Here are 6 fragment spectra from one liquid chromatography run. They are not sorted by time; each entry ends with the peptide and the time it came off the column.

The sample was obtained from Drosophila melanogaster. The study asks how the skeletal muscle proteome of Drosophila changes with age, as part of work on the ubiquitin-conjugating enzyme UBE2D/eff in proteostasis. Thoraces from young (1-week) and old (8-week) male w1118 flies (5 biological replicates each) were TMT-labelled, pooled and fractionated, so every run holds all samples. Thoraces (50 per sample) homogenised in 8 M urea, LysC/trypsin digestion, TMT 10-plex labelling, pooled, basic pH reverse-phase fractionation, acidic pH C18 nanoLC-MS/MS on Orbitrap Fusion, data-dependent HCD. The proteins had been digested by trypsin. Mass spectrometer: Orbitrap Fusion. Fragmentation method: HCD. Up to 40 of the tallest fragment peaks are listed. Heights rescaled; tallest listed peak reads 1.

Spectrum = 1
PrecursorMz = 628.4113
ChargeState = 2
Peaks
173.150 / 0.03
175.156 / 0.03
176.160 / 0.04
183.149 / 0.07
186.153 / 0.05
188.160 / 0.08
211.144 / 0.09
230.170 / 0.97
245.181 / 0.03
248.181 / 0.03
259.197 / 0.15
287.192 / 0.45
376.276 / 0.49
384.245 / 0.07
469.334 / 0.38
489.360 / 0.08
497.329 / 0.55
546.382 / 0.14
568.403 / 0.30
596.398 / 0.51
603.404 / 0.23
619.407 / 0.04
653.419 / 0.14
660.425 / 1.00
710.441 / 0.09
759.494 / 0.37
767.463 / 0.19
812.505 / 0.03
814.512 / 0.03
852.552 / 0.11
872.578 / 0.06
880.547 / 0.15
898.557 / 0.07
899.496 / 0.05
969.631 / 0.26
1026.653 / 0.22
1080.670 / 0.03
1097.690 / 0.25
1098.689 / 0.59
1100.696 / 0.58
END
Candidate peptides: {"(+229.16)-GPLVGGGIK(+229.16)": "99%"}
Fragment matches: PL-CO internal (183.149), PL internal (211.144), whole tag (230.170), a1 (259.197), b1 (287.192), y1 (376.276), b2 (384.245), a3 (469.334), y2 (489.360), b3 (497.329), y3 (546.382), a4 (568.403), b4 (596.398), y4 (603.404), parent-H2O++ (619.407), b5 (653.419), y5 (660.425), b6 (710.441), y6 (759.494), b7 (767.463), a8 (852.552), y7 (872.578), b8 (880.547), y8 (969.631)
Retention time: 58.5 min

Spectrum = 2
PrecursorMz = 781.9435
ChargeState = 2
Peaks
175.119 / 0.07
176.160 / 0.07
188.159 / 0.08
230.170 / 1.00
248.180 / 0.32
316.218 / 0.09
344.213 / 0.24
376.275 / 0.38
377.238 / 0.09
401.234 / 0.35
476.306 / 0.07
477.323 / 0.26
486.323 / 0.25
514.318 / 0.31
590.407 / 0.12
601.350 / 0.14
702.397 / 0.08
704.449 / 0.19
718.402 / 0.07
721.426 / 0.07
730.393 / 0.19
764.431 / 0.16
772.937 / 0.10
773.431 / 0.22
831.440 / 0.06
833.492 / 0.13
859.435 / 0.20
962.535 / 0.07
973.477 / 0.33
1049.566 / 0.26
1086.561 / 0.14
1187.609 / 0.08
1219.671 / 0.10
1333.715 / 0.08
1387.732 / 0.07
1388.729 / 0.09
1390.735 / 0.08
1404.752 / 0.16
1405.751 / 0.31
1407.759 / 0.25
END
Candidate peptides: {"(+229.16)-NGISEENLTK(+229.16)": "99%"}
Fragment matches: whole tag (230.170), a1 (316.218), b1 (344.213), y1 (376.275), b2 (401.234), y2 (477.323), a3 (486.323), b3 (514.318), y3 (590.407), b4 (601.350), a5 (702.397), y4 (704.449), b5 (730.393), parent-H2O++ (772.937), parent-NH3++ (773.431), a6 (831.440), y5 (833.492), b6 (859.435), y6 (962.535), b7 (973.477), y7 (1049.566), b8 (1086.561), b9 (1187.609), y9 (1219.671)
Retention time: 42.2 min

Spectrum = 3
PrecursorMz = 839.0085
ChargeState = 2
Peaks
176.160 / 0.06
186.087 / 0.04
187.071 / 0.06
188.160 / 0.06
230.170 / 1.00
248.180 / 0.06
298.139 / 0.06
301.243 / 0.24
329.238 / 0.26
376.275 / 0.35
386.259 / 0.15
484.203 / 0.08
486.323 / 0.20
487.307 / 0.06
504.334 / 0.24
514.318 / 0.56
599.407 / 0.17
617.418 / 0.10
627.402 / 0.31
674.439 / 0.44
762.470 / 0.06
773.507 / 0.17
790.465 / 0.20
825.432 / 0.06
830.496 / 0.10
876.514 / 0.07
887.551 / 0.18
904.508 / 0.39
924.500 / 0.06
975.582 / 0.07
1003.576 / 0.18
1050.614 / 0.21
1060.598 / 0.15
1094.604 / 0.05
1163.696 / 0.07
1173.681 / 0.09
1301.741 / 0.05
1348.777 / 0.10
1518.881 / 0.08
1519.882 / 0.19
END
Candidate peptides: {"(+229.16)-VGQIYNVGLQK(+229.16)": "99%"}
Fragment matches: GQ internal (186.087), whole tag (230.170), a1 (301.243), b1 (329.238), y1 (376.275), b2 (386.259), a3 (486.323), y2-NH3 (487.307), y2 (504.334), b3 (514.318), y3-H2O (599.407), y3 (617.418), b4 (627.402), y4 (674.439), a5 (762.470), y5 (773.507), b5 (790.465), parent-NH3++ (830.496), a6 (876.514), y6 (887.551), b6 (904.508), a7 (975.582), b7 (1003.576), y7 (1050.614), b8 (1060.598), y8 (1163.696), b9 (1173.681), b10 (1301.741), y10 (1348.777)
Retention time: 75.3 min

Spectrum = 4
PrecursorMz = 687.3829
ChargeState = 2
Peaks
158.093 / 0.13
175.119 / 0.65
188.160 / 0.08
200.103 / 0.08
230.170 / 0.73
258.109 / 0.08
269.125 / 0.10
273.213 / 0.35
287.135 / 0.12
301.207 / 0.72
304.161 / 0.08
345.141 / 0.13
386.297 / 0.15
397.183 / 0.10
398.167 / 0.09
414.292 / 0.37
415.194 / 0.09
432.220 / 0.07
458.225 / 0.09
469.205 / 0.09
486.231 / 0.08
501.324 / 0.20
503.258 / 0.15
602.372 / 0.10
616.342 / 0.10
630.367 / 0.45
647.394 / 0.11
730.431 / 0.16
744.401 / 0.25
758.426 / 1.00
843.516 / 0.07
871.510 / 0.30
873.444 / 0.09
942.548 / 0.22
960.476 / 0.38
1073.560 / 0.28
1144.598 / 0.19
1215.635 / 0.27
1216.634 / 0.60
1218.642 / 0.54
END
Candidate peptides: {"(+229.16)-AISEQIAQER": "99%"}
Fragment matches: y1-NH3 (158.093), y1 (175.119), AQ internal (200.103), whole tag (230.170), EQ internal (258.109), a1 (273.213), y2-NH3 (287.135), b1 (301.207), y2 (304.161), SEQ internal (345.141), a2 (386.297), b2 (414.292), y3-NH3 (415.194), y3 (432.220), ISEQ internal (458.225), y4-NH3 (486.231), b3 (501.324), y4 (503.258), a4 (602.372), y5 (616.342), b4 (630.367), a5 (730.431), y6 (744.401), b5 (758.426), a6 (843.516), b6 (871.510), y7 (873.444), b7 (942.548), y8 (960.476), y9 (1073.560)
Retention time: 36.6 min

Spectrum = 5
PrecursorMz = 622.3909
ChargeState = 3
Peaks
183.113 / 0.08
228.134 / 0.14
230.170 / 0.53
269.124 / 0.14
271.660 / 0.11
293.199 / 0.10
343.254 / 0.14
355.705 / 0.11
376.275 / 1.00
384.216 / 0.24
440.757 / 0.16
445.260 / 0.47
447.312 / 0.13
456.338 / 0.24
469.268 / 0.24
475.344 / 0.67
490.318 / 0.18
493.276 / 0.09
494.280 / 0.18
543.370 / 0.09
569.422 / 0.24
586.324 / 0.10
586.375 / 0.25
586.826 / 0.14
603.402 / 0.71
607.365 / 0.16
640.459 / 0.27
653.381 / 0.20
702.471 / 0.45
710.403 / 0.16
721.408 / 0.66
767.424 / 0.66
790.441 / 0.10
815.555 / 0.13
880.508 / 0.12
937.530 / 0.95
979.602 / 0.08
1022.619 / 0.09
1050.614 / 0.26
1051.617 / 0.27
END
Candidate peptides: {"(+229.16)-SQPPAGLGLLVQVK(+229.16)": "99%"}
Fragment matches: VQ internal (228.134), whole tag (230.170), y1 (376.275), b2 (445.260), y2 (475.344), PPAGLG internal (493.276), y3-NH3 (586.375), y3 (603.402), y4 (702.471), b5 (710.403), b6 (767.424), y5 (815.555), b7 (880.508), b8 (937.530), a9 (1022.619), b9 (1050.614), b9 iso1 (1051.617)
Retention time: 108.7 min

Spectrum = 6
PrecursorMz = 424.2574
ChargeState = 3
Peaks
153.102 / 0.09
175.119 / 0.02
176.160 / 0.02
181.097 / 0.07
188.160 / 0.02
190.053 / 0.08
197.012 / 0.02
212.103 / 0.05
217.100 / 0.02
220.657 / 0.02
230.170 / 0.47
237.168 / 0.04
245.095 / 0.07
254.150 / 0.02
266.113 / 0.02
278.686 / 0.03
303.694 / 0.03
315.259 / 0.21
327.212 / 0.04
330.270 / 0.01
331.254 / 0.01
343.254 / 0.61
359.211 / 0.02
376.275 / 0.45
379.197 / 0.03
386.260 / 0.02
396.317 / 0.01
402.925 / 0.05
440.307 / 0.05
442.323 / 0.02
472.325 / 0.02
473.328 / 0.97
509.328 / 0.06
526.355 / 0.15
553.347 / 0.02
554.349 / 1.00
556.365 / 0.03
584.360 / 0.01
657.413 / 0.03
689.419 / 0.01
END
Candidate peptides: {"(+229.16)-IPNPM(+15.99)PK(+229.16)": "98%"}
Fragment matches: PN internal (212.103), PM(+15.99)-CO internal (217.100), whole tag (230.170), y2++ (237.168), PM(+15.99) internal (245.095), a1 (315.259), y4-CH4SO++ (327.212), b1 (343.254), y4++ (359.211), y1 (376.275), parent-CH4SO+++ (402.925), b2 (440.307), y2 (473.328), a3 (526.355), b3 (554.349), y3-CH4SO (556.365)
Retention time: 48.7 min